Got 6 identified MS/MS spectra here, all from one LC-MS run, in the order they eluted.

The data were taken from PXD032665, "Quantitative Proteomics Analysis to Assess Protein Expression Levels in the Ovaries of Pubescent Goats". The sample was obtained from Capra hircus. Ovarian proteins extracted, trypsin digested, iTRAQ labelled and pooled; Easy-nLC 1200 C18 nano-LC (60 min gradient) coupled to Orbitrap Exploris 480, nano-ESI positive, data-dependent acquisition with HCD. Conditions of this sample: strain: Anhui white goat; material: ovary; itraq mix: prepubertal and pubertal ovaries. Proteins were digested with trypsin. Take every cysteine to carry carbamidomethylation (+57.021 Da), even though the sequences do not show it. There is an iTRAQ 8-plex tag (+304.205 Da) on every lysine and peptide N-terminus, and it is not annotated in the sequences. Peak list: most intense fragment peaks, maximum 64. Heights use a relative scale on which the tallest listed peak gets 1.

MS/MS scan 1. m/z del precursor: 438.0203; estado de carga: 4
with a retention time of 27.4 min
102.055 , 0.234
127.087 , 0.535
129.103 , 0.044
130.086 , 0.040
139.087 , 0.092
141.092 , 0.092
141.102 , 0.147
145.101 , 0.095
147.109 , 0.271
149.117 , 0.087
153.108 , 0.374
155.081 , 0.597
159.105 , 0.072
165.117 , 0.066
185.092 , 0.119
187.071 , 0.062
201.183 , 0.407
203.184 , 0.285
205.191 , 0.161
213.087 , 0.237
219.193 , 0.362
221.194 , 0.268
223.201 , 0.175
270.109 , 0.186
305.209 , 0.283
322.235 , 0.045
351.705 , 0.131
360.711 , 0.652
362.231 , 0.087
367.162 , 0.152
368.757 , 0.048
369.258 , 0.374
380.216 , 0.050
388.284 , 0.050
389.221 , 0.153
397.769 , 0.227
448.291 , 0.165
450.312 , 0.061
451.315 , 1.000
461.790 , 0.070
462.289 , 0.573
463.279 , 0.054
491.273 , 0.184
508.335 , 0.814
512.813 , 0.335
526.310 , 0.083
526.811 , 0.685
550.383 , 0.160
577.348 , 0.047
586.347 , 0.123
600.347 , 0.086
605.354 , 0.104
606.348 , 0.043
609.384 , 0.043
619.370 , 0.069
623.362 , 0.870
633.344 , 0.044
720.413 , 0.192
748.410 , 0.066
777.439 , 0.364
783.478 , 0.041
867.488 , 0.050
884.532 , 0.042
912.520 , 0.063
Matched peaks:
m/z 451.32: y1
m/z 526.81: b4²⁺
m/z 462.29: b3²⁺
m/z 369.26: b1²⁺
m/z 305.21: intact tag
m/z 102.06: Imm-E
m/z 397.77: b2²⁺
m/z 550.38: y2
m/z 600.35: b5²⁺
Top candidate: KGEEFVK, probable
Formula: C59[13C]21H133N18[15N]3O21
Monoisotopic mass: 1748.0600 Da
Explained intensity: 26%
Bond coverage: 6 of 6
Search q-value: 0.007
Source protein: Malate dehydrogenase (MDH2, A0A8C2S6Z1)

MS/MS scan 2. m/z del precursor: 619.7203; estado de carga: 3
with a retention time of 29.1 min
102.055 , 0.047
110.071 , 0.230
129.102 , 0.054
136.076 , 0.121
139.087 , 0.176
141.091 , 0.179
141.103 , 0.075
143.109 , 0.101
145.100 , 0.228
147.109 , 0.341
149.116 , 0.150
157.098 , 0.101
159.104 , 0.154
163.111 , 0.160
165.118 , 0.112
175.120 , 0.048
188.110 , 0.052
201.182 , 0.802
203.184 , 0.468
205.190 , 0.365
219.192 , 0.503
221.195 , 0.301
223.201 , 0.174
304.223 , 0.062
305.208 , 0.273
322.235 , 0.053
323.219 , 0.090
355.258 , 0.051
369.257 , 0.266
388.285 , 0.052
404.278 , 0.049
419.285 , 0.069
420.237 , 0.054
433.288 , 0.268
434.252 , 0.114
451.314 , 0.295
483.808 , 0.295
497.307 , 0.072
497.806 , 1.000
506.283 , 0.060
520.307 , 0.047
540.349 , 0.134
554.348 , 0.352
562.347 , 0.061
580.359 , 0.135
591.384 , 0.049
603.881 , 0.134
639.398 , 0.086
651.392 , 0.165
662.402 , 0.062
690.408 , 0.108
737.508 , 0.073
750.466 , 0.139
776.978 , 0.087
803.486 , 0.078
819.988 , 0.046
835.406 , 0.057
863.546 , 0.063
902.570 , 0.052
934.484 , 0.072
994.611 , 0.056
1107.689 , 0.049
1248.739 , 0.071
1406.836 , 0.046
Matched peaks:
m/z 497.81: b3²⁺
m/z 554.35: b4²⁺
m/z 451.31: y1
m/z 305.21: intact tag
m/z 433.29: b2²⁺
m/z 369.26: b1²⁺
m/z 651.39: y3
m/z 750.47: y4
m/z 580.36: y2
m/z 603.88: b5²⁺
m/z 639.40: b6²⁺
m/z 737.51: b1
m/z 863.55: y5
m/z 562.35: y2-H2O
m/z 994.61: b3
m/z 1107.69: b4
m/z 102.06: Imm-E
m/z 1406.84: b7
Top candidate: KQEIVAEK, confident
Formula: C62[13C]21H145N20[15N]3O23
Monoisotopic mass: 1856.1499 Da
Explained intensity: 34%
Bond coverage: 7 of 7
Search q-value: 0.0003

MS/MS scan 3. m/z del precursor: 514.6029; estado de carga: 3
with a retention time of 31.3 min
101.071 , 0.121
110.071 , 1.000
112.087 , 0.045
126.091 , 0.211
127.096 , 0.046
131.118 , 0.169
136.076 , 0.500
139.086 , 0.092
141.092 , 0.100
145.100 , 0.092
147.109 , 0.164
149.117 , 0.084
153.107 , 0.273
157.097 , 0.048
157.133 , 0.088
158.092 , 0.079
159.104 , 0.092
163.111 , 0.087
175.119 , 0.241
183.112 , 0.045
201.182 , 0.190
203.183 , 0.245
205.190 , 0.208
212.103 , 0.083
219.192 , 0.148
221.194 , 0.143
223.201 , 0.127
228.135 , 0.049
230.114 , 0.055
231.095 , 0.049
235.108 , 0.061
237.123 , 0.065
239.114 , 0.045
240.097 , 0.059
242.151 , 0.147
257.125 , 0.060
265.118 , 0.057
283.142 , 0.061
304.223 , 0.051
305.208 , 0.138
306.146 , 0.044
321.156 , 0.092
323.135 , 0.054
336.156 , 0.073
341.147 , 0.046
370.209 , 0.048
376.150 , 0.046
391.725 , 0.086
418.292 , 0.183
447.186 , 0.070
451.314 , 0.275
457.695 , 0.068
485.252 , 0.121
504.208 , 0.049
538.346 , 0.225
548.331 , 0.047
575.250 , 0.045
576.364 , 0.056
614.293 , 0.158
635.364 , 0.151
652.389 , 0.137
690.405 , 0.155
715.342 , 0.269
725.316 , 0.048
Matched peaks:
m/z 110.07: Imm-H
m/z 136.08: Imm-Y
m/z 715.34: y5
m/z 175.12: y1
m/z 418.29: b1
m/z 614.29: y4
m/z 690.41: b4
m/z 485.25: y3
m/z 321.16: y2-NH3
m/z 158.09: y1-NH3
m/z 576.36: b3
m/z 112.09: Imm-R-NH3
Top candidate: LTGNHTEFYR, confident
Formula: C62[13C]7H104N19[15N]O20
Monoisotopic mass: 1540.7941 Da
Explained intensity: 36%
Bond coverage: 7 of 9
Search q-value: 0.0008

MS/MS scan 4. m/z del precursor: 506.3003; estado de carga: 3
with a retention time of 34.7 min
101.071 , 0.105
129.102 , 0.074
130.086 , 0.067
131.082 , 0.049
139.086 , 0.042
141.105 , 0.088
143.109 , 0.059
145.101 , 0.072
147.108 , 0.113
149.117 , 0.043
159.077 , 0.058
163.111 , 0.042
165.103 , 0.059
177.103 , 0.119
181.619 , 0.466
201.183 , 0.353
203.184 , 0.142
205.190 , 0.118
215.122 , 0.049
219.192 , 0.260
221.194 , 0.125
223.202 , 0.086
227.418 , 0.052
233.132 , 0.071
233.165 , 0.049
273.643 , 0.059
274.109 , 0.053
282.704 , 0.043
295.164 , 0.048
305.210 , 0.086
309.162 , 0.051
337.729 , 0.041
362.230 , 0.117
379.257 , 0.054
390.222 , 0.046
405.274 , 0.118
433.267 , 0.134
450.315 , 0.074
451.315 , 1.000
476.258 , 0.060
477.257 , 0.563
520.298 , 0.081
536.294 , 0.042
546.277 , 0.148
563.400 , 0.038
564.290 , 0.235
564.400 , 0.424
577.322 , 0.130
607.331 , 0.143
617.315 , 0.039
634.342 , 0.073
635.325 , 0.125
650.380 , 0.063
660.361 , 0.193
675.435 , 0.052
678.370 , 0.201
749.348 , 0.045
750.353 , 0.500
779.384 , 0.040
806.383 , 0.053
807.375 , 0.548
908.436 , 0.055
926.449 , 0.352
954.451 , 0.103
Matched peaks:
m/z 451.32: y1
m/z 564.40: y2
m/z 678.37: b5
m/z 660.36: b5-H2O
m/z 433.27: b2
m/z 577.32: b4
m/z 405.27: a2
m/z 362.23: b1
m/z 101.07: Imm-Q
m/z 305.21: intact tag
m/z 520.30: b3
m/z 675.44: y3-NH3
m/z 282.70: y2²⁺
Top candidate: GASGTFQLK, confident
Formula: C54[13C]14H113N17[15N]2O19
Monoisotopic mass: 1515.8871 Da
Explained intensity: 30%
Bond coverage: 7 of 8
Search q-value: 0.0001

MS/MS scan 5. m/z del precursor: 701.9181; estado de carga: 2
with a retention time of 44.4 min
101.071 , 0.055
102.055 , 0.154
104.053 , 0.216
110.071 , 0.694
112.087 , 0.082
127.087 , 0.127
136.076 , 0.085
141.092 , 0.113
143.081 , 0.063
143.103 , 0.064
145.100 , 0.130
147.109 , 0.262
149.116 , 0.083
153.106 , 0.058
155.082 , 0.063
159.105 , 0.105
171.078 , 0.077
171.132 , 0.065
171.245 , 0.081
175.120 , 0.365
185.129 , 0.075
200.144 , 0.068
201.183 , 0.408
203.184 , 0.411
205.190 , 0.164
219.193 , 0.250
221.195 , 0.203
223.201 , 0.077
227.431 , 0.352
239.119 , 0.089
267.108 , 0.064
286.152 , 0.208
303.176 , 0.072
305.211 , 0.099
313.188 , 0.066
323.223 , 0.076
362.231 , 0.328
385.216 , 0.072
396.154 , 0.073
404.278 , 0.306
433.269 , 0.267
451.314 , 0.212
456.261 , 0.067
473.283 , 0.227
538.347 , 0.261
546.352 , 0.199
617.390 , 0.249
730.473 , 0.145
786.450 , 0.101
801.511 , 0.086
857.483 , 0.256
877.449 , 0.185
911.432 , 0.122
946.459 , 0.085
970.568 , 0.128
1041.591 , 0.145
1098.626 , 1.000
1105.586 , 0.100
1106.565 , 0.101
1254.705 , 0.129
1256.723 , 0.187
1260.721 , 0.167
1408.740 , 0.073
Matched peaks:
m/z 175.12: y1
m/z 362.23: b1
m/z 433.27: b2
m/z 857.48: y8
m/z 617.39: b4
m/z 473.28: y4
m/z 286.15: y2-NH3
m/z 546.35: b3
m/z 102.06: Imm-E
m/z 730.47: b5
m/z 1041.59: y10
m/z 970.57: y9
m/z 786.45: y7
m/z 305.21: intact tag
m/z 801.51: b6
m/z 112.09: Imm-R-NH3
m/z 303.18: y2
m/z 385.22: y3-NH3
m/z 456.26: y4-NH3
m/z 101.07: Imm-Q
Top candidate: GALALAEAVQR, confident
Formula: C54[13C]7H107N18[15N]O18
Monoisotopic mass: 1401.8247 Da
Explained intensity: 30%
Bond coverage: 9 of 10
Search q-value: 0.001

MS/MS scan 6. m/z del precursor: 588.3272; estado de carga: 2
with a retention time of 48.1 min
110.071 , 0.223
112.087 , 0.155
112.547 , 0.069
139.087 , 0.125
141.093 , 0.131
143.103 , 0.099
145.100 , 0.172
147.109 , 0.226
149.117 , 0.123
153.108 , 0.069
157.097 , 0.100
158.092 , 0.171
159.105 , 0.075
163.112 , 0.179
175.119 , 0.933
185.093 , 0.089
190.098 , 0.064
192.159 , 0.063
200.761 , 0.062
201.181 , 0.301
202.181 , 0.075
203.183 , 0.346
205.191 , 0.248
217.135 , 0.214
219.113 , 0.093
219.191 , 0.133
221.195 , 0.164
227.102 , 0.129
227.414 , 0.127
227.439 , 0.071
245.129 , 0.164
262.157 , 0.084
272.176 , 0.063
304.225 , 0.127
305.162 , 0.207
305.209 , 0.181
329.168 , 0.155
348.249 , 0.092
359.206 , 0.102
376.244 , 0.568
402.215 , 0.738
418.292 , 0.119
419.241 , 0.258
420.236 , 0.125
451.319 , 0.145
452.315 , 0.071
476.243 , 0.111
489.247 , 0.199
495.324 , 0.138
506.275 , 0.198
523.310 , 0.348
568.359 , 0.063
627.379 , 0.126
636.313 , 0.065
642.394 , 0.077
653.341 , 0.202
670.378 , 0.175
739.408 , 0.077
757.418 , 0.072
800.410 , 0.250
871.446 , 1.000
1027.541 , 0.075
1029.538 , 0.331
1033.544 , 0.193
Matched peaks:
m/z 175.12: y1
m/z 402.22: y3-NH3
m/z 419.24: y3
m/z 800.41: y6
m/z 305.16: y2-NH3
m/z 653.34: y5
m/z 489.25: y4-NH3
m/z 506.28: y4
m/z 158.09: y1-NH3
m/z 245.13: y4-NH3²⁺
m/z 112.09: Imm-R-NH3
m/z 495.32: a2
m/z 157.10: int SP-CO
m/z 185.09: int SP
m/z 642.39: a3
m/z 739.41: b4-H2O
m/z 757.42: b4
m/z 636.31: y5-NH3
Top candidate: AFFSPFR, confident
Formula: C51[13C]7H82N13[15N]O12
Monoisotopic mass: 1174.6442 Da
Explained intensity: 34%
Bond coverage: 5 of 6
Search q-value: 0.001